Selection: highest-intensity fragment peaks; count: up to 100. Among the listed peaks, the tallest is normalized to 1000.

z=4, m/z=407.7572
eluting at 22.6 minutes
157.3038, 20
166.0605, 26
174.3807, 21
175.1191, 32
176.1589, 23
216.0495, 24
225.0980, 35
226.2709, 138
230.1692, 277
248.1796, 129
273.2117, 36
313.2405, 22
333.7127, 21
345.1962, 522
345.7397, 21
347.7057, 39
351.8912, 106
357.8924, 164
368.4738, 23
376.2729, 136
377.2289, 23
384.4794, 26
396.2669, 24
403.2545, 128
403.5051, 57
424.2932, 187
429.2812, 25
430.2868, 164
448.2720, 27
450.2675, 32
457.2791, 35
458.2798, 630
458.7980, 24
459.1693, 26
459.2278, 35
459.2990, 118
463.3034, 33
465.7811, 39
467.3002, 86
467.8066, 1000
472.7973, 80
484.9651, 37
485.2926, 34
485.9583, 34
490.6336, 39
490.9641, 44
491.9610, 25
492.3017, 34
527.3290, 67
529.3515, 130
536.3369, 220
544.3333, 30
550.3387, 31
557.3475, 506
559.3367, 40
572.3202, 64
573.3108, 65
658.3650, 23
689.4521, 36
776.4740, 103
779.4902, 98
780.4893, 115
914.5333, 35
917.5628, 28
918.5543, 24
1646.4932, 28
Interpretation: (+229.16)-DLVHSNK(+229.16)K(+229.16)
Estimated confidence: 0.99
Could also be: nothing close
PTMs: a TMT 6/10/11-plex tag on the N-terminus, a TMT 6/10/11-plex tag on K7 and a TMT 6/10/11-plex tag on K8; Organism: Homo sapiens; Measured neutral mass: 1627.000 Da
Fragment assignments: HS internal = 225.0980, tag ion = 230.1692, b(1) = 345.1962, b(4)^2 = 347.7057, y(5)^3 = 357.8924, y(1) = 376.2729, precursor-H2O^4 = 403.2545, precursor-H2O^4 13C = 403.5051, y(3)^2 = 424.2932, a(2) = 430.2868, b(2) = 458.2798, y(4)-H2O^2 = 458.7980, y(4)^2 = 467.8066, y(5)-H2O^2 = 527.3290, a(3) = 529.3515, y(5)^2 = 536.3369, b(3) = 557.3475, SNK(+229.16) internal = 559.3367

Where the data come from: Taxonomy: Homo sapiens. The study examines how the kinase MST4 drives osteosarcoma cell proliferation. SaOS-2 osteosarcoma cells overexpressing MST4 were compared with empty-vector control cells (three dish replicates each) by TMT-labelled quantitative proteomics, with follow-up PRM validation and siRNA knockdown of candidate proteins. Sample conditions: strain: SaOS-2; material: osteosarcoma cells; tmt mix: MST4 overexpression and empty vector control, three replicates each. The protease used was trypsin. Recorded with HCD fragmentation (instrument: Orbitrap Fusion).